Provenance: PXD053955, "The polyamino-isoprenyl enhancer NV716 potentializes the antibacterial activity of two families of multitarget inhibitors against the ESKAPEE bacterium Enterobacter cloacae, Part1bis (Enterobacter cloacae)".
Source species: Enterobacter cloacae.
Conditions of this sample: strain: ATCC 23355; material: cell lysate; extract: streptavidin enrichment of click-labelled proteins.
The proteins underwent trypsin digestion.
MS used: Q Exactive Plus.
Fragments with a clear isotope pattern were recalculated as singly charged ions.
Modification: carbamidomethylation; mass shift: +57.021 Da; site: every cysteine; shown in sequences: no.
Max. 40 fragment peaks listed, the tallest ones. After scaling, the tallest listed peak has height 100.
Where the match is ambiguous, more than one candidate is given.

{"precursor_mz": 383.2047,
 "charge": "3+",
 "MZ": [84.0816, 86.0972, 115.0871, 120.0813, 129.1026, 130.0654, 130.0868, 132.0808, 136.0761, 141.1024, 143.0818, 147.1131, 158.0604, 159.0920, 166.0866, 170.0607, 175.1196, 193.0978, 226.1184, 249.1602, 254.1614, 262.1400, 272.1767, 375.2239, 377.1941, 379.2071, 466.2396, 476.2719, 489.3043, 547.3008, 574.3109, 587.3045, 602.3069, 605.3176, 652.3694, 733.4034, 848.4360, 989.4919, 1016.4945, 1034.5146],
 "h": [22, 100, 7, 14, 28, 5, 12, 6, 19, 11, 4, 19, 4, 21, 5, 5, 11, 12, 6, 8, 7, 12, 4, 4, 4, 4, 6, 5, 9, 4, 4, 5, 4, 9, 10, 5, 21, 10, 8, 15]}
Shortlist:
* LWDKETLDK (0.99)
Molecular formula: C52H82N12O17; Precursor mass error: +0.2 ppm; Share of listed intensity explained: 60%; Bond coverage: 8 of 8; Protein: Phosphoribosylaminoimidazole-succinocarboxamide synthase (purC, A0ABD0BS70); Taxon: Enterobacter cloacae
Annotated peaks: 84.0816: K-NH3 immonium, 86.0972: L/I immonium, 129.1026: y1-H2O, 130.0868: y1-NH3, 147.1131: y1, 159.0920: W immonium, 262.1400: y2, 272.1767: a2, 375.2239: y3, 476.2719: y4, 587.3045: y5-H2O, 605.3176: y5, 733.4034: y6, 848.4360: y7, 1034.5146: y8